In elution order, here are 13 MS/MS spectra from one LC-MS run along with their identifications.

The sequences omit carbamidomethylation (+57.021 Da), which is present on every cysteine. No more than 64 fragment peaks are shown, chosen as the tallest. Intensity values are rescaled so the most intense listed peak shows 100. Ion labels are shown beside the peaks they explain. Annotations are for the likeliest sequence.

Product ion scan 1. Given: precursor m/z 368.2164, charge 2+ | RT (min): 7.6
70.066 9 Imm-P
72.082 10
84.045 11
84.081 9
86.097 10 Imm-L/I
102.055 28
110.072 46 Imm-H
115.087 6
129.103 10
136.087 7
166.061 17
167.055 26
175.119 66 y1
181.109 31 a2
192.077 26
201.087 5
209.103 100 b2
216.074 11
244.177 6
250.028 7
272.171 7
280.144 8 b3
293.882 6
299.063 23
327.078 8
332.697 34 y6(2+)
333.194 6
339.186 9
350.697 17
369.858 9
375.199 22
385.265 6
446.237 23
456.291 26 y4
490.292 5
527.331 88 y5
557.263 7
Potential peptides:
* AHAAPLR (prob. 0.98)
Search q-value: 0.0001; Measured neutral mass: 734.418 Da

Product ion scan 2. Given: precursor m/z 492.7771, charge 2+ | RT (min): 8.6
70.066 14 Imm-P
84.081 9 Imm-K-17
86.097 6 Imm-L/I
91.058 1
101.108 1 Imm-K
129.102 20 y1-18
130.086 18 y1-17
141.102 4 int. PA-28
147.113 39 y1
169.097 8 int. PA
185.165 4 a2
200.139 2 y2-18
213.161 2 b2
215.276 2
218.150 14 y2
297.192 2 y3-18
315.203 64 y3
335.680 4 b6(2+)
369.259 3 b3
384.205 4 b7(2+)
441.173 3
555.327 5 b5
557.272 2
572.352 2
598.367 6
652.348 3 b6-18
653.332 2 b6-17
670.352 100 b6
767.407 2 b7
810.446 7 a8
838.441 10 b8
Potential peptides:
* IVRGEDPAK (prob. 0.99)
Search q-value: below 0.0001; Measured neutral mass: 983.540 Da

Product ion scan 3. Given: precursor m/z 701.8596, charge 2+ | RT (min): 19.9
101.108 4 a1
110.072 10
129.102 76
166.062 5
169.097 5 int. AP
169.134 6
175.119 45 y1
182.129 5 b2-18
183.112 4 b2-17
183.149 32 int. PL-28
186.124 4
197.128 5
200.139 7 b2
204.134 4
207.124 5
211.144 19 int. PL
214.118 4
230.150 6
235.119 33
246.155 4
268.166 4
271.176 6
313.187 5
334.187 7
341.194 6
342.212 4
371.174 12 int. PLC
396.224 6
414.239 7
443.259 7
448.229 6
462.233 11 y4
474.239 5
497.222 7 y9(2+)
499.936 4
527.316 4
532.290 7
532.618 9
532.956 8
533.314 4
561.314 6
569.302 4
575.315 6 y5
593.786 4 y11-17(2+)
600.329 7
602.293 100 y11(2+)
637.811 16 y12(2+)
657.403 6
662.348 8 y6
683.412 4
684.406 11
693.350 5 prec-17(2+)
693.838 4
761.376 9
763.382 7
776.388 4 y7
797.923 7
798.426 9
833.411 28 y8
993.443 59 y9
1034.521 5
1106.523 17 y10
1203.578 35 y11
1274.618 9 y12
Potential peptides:
* KAPLCGNSIATDR (prob. 0.99)
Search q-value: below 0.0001; Measured neutral mass: 1401.705 Da

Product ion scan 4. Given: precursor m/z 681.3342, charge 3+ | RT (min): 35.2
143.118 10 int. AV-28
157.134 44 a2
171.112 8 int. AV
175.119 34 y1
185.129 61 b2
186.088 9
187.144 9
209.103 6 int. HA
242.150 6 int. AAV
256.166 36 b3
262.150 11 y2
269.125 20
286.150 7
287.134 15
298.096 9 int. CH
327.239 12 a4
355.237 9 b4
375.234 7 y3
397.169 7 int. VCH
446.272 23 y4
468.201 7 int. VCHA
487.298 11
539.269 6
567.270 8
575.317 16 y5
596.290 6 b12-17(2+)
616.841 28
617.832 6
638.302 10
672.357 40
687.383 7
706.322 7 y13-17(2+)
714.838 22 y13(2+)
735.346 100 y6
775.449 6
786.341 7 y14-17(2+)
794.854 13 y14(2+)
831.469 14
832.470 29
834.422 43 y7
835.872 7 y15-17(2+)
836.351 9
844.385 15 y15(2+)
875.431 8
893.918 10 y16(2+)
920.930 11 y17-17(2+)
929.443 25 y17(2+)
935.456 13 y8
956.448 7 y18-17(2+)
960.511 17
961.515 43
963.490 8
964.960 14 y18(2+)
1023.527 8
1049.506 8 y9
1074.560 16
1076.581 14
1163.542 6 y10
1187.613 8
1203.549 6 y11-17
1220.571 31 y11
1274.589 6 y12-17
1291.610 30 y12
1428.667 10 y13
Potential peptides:
* LAAVVCHAGNNTVCEALSR (prob. 0.99)
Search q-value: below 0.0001; Measured neutral mass: 2040.981 Da

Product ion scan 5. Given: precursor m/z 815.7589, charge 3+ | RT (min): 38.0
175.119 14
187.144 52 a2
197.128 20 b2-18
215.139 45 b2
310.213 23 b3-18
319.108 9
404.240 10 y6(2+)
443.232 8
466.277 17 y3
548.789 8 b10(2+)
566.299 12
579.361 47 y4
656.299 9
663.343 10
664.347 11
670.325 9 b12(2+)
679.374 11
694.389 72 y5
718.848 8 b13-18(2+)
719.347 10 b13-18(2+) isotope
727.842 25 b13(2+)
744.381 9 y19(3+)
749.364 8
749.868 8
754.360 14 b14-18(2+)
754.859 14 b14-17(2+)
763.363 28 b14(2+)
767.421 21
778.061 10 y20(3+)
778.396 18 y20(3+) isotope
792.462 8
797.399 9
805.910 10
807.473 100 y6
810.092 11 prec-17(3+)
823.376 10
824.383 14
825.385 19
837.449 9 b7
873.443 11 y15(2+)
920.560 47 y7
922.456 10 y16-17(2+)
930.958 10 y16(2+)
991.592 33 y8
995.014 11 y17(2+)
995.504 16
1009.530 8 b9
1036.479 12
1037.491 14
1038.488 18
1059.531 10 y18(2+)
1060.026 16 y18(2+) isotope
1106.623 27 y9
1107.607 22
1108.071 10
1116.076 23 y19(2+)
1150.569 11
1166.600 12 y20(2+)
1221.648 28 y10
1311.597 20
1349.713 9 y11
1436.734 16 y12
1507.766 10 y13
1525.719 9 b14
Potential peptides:
* ITLEKDHTASQDDALLDIYRK (prob. 0.99)
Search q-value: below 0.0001; Measured neutral mass: 2444.255 Da

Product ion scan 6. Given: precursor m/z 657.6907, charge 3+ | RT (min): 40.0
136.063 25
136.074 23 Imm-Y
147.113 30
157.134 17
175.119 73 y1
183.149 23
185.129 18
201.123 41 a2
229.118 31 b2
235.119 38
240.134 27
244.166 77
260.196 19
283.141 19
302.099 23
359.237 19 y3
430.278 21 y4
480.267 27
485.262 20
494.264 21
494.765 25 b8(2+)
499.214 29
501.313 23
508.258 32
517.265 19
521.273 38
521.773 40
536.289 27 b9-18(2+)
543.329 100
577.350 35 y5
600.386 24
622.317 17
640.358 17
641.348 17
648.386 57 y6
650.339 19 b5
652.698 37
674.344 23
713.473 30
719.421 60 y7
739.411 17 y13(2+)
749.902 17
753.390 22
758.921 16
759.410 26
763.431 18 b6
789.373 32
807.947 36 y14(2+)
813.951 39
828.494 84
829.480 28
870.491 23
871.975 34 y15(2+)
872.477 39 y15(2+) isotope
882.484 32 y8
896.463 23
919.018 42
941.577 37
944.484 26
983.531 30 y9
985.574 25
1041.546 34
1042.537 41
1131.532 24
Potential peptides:
* VEQHRLPQTYAAFAALR (prob. 0.99)
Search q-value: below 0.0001; Measured neutral mass: 1970.050 Da

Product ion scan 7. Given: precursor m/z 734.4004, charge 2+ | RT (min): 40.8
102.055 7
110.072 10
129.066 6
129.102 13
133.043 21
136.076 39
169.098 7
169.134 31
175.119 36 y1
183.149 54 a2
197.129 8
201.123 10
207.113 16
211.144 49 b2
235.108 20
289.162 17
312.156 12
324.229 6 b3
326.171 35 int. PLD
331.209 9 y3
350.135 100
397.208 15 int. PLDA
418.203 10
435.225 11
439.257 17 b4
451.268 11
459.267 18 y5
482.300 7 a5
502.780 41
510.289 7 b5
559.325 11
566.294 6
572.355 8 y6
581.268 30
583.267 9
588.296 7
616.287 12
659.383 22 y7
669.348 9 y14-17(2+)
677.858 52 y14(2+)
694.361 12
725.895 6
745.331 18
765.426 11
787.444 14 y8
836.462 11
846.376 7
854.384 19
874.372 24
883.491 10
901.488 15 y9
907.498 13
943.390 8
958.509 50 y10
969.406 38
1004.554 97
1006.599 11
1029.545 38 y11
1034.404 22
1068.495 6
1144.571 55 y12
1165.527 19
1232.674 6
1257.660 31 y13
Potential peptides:
* LPLDAGNQSLGAGVR (prob. 0.99)
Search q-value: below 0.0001; Measured neutral mass: 1466.786 Da
Further peaks fit a co-eluting peptide: DRACIEECPVDCIYEGGR/3 at m/z 733.65, with y3 289.162, y4 418.203, y5 581.268, b5 616.287, b6 745.331, y7 854.384, b7 874.372, y8 969.406, b8 1034.404, y10 1165.527

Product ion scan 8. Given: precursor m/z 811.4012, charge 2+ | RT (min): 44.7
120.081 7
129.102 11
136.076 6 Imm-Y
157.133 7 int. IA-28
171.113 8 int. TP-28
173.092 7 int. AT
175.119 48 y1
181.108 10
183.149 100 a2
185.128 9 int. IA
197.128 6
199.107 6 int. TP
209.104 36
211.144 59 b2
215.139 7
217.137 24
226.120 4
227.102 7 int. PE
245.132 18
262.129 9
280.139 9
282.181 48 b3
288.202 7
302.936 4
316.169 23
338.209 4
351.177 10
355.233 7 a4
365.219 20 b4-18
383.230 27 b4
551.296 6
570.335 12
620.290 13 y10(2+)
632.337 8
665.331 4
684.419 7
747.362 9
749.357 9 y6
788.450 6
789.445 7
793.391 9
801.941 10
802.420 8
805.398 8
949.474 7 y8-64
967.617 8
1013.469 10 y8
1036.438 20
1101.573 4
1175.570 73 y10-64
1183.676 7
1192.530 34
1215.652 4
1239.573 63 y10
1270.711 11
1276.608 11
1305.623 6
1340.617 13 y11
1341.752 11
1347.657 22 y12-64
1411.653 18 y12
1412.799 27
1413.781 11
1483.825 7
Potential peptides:
* PIATPETYAQM[Oxidation]LDR (prob. 0.90)
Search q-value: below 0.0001; Measured neutral mass: 1620.788 Da

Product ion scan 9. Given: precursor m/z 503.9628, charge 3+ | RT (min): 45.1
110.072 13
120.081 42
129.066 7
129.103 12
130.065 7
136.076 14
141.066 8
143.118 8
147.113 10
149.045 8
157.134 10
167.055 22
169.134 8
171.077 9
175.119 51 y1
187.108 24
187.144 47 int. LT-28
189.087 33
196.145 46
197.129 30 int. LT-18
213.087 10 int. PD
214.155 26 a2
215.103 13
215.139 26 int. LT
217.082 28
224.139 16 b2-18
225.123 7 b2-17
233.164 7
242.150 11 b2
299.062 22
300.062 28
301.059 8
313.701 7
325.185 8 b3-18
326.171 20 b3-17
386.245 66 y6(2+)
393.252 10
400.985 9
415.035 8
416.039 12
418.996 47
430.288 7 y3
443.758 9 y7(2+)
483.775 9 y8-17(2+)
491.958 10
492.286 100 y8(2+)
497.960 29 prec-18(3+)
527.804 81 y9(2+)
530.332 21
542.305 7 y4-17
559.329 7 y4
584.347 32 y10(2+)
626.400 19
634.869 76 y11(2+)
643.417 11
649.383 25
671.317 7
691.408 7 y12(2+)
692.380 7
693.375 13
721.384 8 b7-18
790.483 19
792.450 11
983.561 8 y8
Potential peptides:
* QLTLAPDLVEVRR (prob. 0.99)
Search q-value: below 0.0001; Measured neutral mass: 1508.867 Da

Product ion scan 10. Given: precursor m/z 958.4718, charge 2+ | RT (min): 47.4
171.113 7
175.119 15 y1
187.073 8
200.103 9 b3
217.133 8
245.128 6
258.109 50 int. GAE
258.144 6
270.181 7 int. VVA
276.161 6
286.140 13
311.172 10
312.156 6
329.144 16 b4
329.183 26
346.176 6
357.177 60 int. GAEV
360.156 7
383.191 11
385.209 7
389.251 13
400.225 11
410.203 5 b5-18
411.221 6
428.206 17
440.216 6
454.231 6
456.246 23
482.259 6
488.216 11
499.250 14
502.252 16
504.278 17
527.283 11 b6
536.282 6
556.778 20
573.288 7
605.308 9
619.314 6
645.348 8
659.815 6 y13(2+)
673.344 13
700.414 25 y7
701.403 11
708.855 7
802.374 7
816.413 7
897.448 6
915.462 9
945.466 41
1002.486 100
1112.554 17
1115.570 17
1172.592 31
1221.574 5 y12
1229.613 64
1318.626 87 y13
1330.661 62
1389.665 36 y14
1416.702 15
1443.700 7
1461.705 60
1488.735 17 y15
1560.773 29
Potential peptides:
* AGAEVVAPSGMMDGQVGAIR (prob. 0.90)
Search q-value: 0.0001; Measured neutral mass: 1914.929 Da
Further peaks fit a co-eluting peptide: VLHDAHPDLNPFTPFDQIDKAPEEK/3 at m/z 958.48, with y4 502.252, b5 536.282, y5 573.288, b6 673.344, y7 816.413, b10 1112.554, y12 1416.702

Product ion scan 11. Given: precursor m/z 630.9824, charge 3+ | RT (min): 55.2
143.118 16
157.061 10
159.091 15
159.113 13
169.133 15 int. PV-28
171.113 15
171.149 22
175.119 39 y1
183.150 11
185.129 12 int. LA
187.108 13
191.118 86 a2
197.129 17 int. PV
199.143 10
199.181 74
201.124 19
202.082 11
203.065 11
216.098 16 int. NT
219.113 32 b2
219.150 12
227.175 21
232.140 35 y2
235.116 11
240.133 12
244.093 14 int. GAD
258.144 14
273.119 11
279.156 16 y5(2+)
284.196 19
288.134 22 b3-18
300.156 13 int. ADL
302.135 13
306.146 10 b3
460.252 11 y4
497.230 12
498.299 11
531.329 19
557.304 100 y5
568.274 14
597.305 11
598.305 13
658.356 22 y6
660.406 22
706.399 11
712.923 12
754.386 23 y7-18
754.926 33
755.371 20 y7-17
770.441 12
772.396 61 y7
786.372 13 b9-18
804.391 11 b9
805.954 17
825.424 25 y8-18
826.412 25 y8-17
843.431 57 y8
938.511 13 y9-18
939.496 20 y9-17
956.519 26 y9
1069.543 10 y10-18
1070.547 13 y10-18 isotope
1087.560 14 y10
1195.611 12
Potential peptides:
* AFSAGADLAMLANTPVEGR (prob. 0.99)
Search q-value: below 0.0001; Measured neutral mass: 1889.925 Da

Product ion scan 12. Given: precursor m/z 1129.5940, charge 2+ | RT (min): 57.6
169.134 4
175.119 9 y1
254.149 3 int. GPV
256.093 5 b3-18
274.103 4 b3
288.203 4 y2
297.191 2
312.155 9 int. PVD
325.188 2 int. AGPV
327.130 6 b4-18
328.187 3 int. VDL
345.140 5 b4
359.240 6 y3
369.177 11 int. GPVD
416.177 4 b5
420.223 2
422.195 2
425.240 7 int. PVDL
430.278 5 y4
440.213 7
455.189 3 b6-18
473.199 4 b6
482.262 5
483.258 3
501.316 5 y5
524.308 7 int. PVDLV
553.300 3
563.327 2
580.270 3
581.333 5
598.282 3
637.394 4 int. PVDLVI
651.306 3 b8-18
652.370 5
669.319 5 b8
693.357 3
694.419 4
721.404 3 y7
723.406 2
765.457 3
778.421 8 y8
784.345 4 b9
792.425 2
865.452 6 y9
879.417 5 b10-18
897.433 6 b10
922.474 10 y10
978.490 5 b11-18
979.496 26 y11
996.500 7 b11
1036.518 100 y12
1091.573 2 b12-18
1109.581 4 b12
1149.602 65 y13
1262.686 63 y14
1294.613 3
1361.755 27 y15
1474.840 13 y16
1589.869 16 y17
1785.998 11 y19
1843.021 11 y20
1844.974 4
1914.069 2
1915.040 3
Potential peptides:
* ADSAAGPVDLVILGGGSGGYAAALR (prob. 0.99)
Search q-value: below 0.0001; Measured neutral mass: 2257.173 Da

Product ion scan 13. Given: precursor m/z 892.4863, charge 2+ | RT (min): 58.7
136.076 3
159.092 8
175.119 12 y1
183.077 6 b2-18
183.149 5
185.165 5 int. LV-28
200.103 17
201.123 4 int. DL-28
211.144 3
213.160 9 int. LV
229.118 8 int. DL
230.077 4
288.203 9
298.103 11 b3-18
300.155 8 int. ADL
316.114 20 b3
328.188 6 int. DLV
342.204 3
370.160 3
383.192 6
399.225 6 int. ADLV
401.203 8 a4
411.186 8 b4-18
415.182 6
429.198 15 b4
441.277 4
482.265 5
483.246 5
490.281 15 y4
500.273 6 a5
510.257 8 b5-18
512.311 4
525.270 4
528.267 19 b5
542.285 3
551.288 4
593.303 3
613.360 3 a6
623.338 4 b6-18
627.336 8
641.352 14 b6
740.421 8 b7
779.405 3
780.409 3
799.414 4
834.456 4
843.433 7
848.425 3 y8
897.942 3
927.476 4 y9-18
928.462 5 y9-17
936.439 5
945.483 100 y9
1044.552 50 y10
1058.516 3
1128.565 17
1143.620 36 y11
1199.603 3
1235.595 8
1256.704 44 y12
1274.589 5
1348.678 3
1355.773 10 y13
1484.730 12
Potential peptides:
* EADLVLVVPATADLMAR (prob. 0.99)
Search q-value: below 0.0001; Measured neutral mass: 1782.958 Da

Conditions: Organism(s): Frankia alni ACN14a. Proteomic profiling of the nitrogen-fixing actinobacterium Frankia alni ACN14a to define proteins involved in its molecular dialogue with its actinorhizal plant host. Sample details: strain: ACN14a. Digest: trypsin. Spectra were acquired on Q Exactive.